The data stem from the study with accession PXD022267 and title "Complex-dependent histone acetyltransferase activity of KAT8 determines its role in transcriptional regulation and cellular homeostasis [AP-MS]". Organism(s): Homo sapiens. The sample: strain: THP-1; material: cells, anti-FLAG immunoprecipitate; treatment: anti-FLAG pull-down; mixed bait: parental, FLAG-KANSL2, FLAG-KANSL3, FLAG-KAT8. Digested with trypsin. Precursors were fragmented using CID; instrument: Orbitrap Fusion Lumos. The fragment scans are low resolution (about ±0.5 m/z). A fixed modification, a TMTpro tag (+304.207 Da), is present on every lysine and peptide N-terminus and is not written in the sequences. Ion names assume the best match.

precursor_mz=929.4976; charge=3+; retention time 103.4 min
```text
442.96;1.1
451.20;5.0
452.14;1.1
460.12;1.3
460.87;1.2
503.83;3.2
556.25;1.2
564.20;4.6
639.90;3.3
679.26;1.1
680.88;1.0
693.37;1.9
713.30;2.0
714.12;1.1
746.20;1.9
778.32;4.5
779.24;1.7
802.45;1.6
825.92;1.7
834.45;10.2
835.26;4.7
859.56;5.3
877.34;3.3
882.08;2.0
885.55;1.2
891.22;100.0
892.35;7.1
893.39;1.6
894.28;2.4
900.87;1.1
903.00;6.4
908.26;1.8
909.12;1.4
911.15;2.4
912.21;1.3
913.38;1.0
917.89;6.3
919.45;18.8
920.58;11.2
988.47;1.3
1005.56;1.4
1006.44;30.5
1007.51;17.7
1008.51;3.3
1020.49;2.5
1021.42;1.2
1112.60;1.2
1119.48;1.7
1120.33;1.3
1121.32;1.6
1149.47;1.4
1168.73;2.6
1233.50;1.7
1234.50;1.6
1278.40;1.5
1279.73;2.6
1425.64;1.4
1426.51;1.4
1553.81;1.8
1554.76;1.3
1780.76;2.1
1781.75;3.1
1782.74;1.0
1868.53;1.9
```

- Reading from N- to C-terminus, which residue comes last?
  K = lysine.

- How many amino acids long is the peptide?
  Number of residues: 18.

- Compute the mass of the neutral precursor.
  The value is 2785.471 Da, the product of (m/z − 1.00728) and 3.

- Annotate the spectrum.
  451.20: y1 | 564.20: y2 | 919.45: y5 | 1006.44: y6 | 503.83: y6^2+ | 778.32: b4 | 1020.49: b6 | 639.90: b8^2+ | 1425.64: b9 | 834.45: b11^2+ | 1780.76: b12 | 891.22: b12^2+ | 452.14: y1 M+1 | 779.24: b4 M+1 | 920.58: y5 M+1 | 1007.51: y6 M+1 | 1021.42: b6 M+1 | 1426.51: b9 M+1

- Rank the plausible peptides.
  QM(+15.99)VVLEEEFQNISPEELK, 0.99

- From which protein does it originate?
  Glia maturation factor gamma (GMFG, O60234), residues 41 to 58.

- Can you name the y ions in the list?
  y1, y2, y5 and y6.

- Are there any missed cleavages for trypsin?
  None.